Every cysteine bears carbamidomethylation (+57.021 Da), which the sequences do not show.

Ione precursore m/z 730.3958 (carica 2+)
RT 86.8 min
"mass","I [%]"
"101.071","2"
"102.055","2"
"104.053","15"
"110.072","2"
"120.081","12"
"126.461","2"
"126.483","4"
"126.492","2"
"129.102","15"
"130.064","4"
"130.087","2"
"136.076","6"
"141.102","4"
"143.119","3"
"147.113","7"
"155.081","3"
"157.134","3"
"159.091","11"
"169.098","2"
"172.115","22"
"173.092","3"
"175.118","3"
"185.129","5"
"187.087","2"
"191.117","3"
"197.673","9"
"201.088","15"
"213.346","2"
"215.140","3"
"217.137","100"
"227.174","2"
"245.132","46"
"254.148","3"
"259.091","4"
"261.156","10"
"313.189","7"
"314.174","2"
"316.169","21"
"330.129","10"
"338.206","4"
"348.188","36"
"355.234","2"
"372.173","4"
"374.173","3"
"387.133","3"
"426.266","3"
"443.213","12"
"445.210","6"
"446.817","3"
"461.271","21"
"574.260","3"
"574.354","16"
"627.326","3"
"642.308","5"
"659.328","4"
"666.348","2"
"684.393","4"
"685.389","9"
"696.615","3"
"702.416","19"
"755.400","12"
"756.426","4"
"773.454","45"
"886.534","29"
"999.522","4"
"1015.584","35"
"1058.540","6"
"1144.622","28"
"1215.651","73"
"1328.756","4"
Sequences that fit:
1. MLAEELAQLLSNK 0.99
Mods: none; Explained intensity: 80%; Backbone bonds with an ion: 12 of 12; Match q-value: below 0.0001; From protein: White collar 1 protein (SMACR_03527, A0A8S8ZZF4); Protein positions: 896-908; Taxon: Sordaria macrospora; Order not fixed by the main ion series: none
Annotated peaks:
217.137 a2
1215.651 y11
245.132 b2
773.454 y7
348.188 y3
1015.584 y9
886.534 y8
1144.622 y10
461.271 y4
316.169 b3
702.416 y6
574.354 y5
104.053 immonium M
129.102 y1-H2O
201.088 int(AE)
443.213 int(LAEE)
330.129 int(AEE)
261.156 y2
685.389 y6-NH3
147.113 y1
313.189 int(LAQ)
445.210 b4
185.129 int(LA)
1328.756 y12
756.426 y7-NH3
259.091 int(EE)
999.522 b9
157.134 int(LA-CO)
574.260 b5
173.092 int(AE-CO)
130.087 y1-NH3
355.234 int(QLL)
314.174 int(LAE)
227.174 int(LL)
102.055 immonium E
101.071 immonium Q

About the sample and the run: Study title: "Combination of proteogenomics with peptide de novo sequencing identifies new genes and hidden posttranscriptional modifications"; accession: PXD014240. The sample analysed here came from Sordaria macrospora. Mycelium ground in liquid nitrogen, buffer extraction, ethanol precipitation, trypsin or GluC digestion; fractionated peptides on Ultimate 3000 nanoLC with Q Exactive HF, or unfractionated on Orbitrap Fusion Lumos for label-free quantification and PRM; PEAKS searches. Protease for the digest: trypsin.